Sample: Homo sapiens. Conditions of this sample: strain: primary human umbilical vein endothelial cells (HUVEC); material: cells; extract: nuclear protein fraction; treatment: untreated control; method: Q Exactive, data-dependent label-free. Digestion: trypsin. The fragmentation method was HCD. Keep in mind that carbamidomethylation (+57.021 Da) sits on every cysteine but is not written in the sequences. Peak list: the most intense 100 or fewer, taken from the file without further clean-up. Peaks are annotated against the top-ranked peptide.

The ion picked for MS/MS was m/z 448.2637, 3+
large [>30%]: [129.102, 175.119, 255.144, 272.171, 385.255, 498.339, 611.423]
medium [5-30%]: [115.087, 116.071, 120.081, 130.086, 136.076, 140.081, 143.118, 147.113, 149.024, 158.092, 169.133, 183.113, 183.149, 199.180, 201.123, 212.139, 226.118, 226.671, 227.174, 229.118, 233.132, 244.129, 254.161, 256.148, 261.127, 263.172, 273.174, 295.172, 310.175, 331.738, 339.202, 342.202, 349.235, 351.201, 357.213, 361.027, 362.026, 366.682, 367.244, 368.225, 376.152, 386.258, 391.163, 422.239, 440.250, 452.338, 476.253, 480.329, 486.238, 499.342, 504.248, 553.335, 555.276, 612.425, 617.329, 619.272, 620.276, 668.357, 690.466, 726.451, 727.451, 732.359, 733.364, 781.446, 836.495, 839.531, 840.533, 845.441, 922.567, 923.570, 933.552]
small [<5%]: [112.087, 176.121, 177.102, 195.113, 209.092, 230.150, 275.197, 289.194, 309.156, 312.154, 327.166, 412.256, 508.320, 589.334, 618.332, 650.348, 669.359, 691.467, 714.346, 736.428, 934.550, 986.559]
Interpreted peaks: y1 +R at 175.119; y2 +P at 272.171; y3 +I at 385.255; y4 +I at 498.339; y5 +L at 611.423; y6 +D at 726.451; y7 +I at 839.531; y8 +M[Oxidation] at 986.559; b2 +LD at 229.118; b3 +K at 357.213; b4 +M[Oxidation] at 504.248; b5 +I at 617.329; b6 +D at 732.359; b6(2+) at 366.682; b7 +L at 845.441; y1-17 at 158.092; y2-18 at 254.161; y2-17 at 255.144; y3-18 at 367.244; y3-17 at 368.225; y4-18 at 480.329; y8-64 at 922.567; b3-18 at 339.202; b4-64 at 440.250; b4-18 at 486.238; b5-64 at 553.335; b6-64 at 668.357; b6-18 at 714.346; b7-64 at 781.446; a2 at 201.123; a4 at 476.253; a5 at 589.334; LI-28 internal at 199.180; LI internal at 227.174; M[Oxidation]I-28 internal at 233.132; DK internal at 244.129; M[Oxidation]I internal at 261.127; IDL internal at 342.202; M[Oxidation]ID internal at 376.152; DKM[Oxidation] internal at 391.163; immonium R-17 at 112.087; y1+i at 176.121; y2-17+i at 256.148; y2+i at 273.174; y3+i at 386.258; y4+i at 499.342; y5+i at 612.425; b5+i at 618.332; b6-64+i at 669.359; y6+i at 727.451; b6+i at 733.364; y7+i at 840.533; y8-64+i at 923.570
Plausible peptides:
- LDKM[Oxidation]IDLIIPR, 0.99
Molecular formula: C60H107N15O17S
Calculated mass: 1341.7690 Da
Share of listed intensity explained: 71%
Protein match: Delta-1-pyrroline-5-carboxylate synthase (ALDH18A1, P54886)
Observed mass: 1341.769 Da